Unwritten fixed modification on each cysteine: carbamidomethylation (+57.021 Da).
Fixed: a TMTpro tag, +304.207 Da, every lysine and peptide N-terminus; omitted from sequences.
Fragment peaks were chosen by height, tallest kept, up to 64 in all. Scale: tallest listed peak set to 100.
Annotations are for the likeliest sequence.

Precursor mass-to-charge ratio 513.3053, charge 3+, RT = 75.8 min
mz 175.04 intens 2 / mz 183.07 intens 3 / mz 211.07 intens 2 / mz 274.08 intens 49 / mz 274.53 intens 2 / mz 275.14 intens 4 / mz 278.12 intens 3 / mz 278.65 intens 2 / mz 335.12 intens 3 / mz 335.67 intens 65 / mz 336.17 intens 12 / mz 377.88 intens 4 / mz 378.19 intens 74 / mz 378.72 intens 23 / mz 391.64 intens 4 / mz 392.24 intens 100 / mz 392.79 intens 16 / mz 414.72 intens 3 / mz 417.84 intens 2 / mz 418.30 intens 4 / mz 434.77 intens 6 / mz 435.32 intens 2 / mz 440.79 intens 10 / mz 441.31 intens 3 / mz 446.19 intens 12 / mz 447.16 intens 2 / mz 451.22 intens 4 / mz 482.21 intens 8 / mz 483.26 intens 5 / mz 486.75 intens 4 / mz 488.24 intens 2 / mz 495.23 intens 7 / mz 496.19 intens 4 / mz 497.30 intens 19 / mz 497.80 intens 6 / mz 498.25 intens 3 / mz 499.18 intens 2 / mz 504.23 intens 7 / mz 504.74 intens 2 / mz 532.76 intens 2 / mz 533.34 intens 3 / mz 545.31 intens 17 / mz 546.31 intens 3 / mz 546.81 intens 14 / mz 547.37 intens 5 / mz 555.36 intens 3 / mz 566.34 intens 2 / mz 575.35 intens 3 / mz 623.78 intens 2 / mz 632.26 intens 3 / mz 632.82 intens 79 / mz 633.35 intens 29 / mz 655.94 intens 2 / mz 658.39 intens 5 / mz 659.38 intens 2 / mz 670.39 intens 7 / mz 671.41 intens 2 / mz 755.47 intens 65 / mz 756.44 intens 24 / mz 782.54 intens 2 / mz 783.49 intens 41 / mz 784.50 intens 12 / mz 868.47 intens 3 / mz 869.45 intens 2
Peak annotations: 392.24: b4(2+), 632.82: b9(2+), 378.19: y7(2+), 335.67: b3(2+), 755.47: y7, 274.08: y2, 783.49: b4, 756.44: y7 isotope, 497.30: b6(2+), 545.31: y5, 546.81: b7(2+), 784.50: b4 isotope, 446.19: y4, 440.79: b5(2+), 670.39: b3, 434.77: y8(2+), 658.39: y6, 418.30: b1, 868.47: y8, 546.31: y5 isotope, 555.36: b2, 575.35: b8(2+), 659.38: y6 isotope, 447.16: y4 isotope, 671.41: b3 isotope, 869.45: y8 isotope
Match: LHDLPIVGDVR (high)
Molecular formula: C63[13C]7H117N17[15N]2O19; Cleavages seen: 9 of 10; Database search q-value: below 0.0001; Observed mass: 1536.894 Da; Order not fixed by the main ion series: V10-R11

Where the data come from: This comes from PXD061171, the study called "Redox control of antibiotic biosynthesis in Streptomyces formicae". Source species: Streptomyces formicae. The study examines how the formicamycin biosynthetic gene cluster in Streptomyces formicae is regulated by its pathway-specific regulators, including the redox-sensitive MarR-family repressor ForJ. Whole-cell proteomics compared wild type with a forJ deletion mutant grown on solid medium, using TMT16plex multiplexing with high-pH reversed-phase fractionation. The enzyme used for digestion was trypsin. For these measurements the instrument was Orbitrap Eclipse and fragmentation was done by CID. The fragment scans are low resolution (about ±0.5 m/z).